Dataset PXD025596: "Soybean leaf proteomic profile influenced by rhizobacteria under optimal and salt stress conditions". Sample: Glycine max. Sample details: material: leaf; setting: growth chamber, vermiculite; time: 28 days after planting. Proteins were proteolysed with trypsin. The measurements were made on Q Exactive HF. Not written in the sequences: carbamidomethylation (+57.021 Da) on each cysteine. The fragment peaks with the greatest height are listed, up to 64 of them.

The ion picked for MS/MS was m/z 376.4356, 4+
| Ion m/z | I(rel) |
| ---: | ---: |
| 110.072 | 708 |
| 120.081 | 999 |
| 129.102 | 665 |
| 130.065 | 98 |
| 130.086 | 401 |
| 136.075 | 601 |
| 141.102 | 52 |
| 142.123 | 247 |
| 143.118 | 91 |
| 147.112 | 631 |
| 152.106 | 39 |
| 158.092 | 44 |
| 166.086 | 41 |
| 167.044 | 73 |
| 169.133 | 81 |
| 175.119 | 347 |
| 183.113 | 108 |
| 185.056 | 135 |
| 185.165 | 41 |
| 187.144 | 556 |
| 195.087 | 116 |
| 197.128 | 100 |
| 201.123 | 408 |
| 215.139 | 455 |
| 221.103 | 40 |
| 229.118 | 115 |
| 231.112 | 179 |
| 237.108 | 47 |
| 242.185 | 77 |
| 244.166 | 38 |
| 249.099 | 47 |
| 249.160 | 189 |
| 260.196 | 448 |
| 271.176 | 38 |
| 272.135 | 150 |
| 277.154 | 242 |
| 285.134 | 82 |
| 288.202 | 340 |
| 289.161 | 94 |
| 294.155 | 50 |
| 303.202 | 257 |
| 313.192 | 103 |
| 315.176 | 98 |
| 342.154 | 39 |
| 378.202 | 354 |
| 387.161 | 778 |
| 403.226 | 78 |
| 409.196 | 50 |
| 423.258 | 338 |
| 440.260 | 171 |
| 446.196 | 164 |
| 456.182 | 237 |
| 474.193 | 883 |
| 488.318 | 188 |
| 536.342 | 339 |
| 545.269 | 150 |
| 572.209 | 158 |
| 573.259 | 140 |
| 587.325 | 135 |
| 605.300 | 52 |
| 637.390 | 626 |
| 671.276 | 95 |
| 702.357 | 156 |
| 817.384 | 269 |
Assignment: RDDSVLDDFHGVK (confidence 99%)
PTMs: none | Formula: C64H99N19O23 | Explained intensity: 47% | Bonds covered: 10 of 12 | Source protein: Prolyl endopeptidase (LOC100812955, A0A0R0GGG0) | Taxon: Glycine max
Fragment assignments: 147.11 [y1+] | 303.20 [y3+] | 152.11 [y3++] | 440.26 [y4+] | 587.33 [y5+] | 702.36 [y6+] | 817.38 [y7+] | 409.20 [y7++] | 272.14 [b2+] | 387.16 [b3+] | 474.19 [b4+] | 573.26 [b5+] | 129.10 [y1-H2O+] | 130.09 [y1-NH3+] | 456.18 [b4-H2O+] | 446.20 [a4+] | 545.27 [a5+] | 294.16 [int HGV] | 342.15 [int FHG] | 110.07 [Imm-H] | 120.08 [Imm-F]